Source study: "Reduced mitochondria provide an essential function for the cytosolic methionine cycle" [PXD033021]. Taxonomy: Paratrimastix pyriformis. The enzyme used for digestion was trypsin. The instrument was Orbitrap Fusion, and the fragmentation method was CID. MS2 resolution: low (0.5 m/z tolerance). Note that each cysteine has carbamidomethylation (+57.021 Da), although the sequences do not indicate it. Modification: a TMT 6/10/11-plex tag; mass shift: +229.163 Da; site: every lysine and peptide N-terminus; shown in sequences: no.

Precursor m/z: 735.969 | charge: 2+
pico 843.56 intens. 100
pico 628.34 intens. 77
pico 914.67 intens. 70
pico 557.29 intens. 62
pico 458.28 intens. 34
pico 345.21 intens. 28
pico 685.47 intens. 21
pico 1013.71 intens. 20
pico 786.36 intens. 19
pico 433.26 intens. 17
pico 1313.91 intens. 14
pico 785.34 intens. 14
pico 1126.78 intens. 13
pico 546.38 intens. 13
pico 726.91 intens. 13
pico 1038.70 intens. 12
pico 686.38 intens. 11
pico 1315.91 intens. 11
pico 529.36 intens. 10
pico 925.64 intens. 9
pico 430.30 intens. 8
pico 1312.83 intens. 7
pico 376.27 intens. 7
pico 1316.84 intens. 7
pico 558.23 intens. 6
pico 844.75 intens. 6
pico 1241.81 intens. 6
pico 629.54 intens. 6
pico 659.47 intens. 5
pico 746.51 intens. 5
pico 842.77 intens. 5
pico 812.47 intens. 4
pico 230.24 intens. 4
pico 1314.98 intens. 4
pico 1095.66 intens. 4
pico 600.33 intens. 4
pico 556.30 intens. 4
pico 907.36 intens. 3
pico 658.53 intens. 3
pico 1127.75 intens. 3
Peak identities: 376.27 y(1) +K, 433.26 y(2) +G, 546.38 y(3) +L, 659.47 y(4) +L, 746.51 y(5) +S, 843.56 y(6) +P, 914.67 y(7) +A, 1013.71 y(8) +V, 1126.78 y(9) +L, 345.21 b(1) +D, 458.28 b(2) +L, 557.29 b(3) +V, 628.34 b(4) +A, 812.47 b(6) +PS, 925.64 b(7) +L, 1038.70 b(8) +L, 1095.66 b(9) +G, 430.30 a(2), 600.33 a(4), 529.36 a(3) or y(3)-17, 726.91 prec-18^2, 558.23 b(3)+i, 629.54 b(4)+i, 844.75 y(6)+i, 1127.75 y(9)+i
Rank 1: DLVAPSLLGK (prob. 0.99)
Modified residues: only the fixed ones
Formula: C62[13C]8H121N13[15N]2O18
Monoisotopic mass: 1469.9223 Da
Matched intensity: 80%
Bond coverage: 9 of 9
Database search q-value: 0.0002
Protein: CRE-RME-8 protein (PAPYR_609, A0ABQ8UXX0)
Location: 539-548
Taxon: Paratrimastix pyriformis
Order taken from the database: none